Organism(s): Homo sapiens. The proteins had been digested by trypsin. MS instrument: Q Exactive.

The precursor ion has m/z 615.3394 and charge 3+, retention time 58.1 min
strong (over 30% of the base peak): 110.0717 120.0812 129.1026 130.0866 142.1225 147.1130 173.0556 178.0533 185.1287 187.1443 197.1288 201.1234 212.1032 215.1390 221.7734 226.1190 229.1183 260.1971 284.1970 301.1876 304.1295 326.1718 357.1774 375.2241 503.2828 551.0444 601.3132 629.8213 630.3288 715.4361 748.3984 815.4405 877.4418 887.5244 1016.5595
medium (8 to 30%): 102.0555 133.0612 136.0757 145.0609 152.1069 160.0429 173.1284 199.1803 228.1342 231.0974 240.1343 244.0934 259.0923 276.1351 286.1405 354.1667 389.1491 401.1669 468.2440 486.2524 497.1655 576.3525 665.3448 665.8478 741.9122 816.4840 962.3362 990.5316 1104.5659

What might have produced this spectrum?
LTEELNKEATVIQDLK (prob. 0.99)

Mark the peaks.
imm(E) at 102.0555 | y1-H2O at 129.1026 | y1-NH3 at 130.0866 | y1 at 147.1130 | a2 at 187.1443 | b2-H2O at 197.1288 | b2 at 215.1390 | y2 at 260.1971 | b3-H2O at 326.1718 | int. ELN at 357.1774 | y3 at 375.2241 | y4-NH3 at 486.2524 | y4 at 503.2828 | y6 at 715.4361 | y13-H2O 2+ at 741.9122 | y14 2+ at 815.4405 | y7 at 816.4840 | y8 at 887.5244 | y9 at 1016.5595
Apparently also in the isolation window: GDLDIAGPNLEGDFKGPK, 3+, precursor 614.98. Ions: b2 at 173.0556 | b3 at 286.1405 | y3 at 301.1876 | b4 at 401.1669 | y5 at 576.3525 | y7 at 748.3984 | y8 at 877.4418 | y9 at 990.5316 | y10 at 1104.5659